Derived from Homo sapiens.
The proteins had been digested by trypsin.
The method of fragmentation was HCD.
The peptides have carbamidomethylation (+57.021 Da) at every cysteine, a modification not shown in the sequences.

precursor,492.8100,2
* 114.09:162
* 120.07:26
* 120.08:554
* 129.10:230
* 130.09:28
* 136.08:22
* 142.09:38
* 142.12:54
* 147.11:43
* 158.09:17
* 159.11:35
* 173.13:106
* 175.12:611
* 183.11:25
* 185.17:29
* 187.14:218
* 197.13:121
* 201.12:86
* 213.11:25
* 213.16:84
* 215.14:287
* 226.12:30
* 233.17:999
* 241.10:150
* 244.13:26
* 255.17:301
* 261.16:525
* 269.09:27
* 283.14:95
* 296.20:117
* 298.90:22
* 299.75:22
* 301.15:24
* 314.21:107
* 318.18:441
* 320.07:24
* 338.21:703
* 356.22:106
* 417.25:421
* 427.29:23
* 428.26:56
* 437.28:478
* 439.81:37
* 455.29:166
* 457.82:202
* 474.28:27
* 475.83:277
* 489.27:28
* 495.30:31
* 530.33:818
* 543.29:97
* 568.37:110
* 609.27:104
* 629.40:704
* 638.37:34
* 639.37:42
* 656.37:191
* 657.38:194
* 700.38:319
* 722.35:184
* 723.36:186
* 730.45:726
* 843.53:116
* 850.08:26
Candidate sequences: {"(ac)-VITVLVGNK": "very strong"}
Mods: acetylation on the N-terminus
Chemical formula: C45H81N11O13
Precursor mass error: +4.0 ppm
Protein match: Ras-related protein Rab-30 (RAB30, Q15771)
Residues: 115-123
Organism: Homo sapiens
Neutral mass: 983.605 Da
Order taken from the database: none
Explained peaks:
* 114.09:162 "a1"
* 120.07:26 "?"
* 120.08:554 "?"
* 129.10:230 "y1-18"
* 130.09:28 "y1-17"
* 136.08:22 "?"
* 142.09:38 "b1"
* 142.12:54 "?"
* 147.11:43 "y1"
* 158.09:17 "?"
* 159.11:35 "?"
* 173.13:106 "TV-28 internal"
* 175.12:611 "?"
* 183.11:25 "TV-18 internal"
* 185.17:29 "VL-28 internal"
* 187.14:218 "IT-28 internal"
* 197.13:121 "IT-18 internal"
* 201.12:86 "TV internal"
* 213.11:25 "?"
* 213.16:84 "VL internal"
* 215.14:287 "IT internal"
* 226.12:30 "?"
* 233.17:999 "?"
* 241.10:150 "?"
* 244.13:26 "y2-17"
* 255.17:301 "b2"
* 261.16:525 "y2"
* 269.09:27 "?"
* 283.14:95 "?"
* 296.20:117 "ITV-18 internal"
* 298.90:22 "?"
* 299.75:22 "?"
* 301.15:24 "?"
* 314.21:107 "ITV internal"
* 318.18:441 "y3"
* 320.07:24 "?"
* 338.21:703 "b3-18"
* 356.22:106 "b3"
* 417.25:421 "y4"
* 427.29:23 "a4"
* 428.26:56 "?"
* 437.28:478 "b4-18"
* 439.81:37 "?"
* 455.29:166 "b4"
* 457.82:202 "?"
* 474.28:27 "?"
* 475.83:277 "?"
* 489.27:28 "?"
* 495.30:31 "?"
* 530.33:818 "y5"
* 543.29:97 "?"
* 568.37:110 "b5"
* 609.27:104 "?"
* 629.40:704 "y6"
* 638.37:34 "?"
* 639.37:42 "?"
* 656.37:191 "?"
* 657.38:194 "?"
* 700.38:319 "?"
* 722.35:184 "?"
* 723.36:186 "?"
* 730.45:726 "y7"
* 843.53:116 "y8"
* 850.08:26 "?"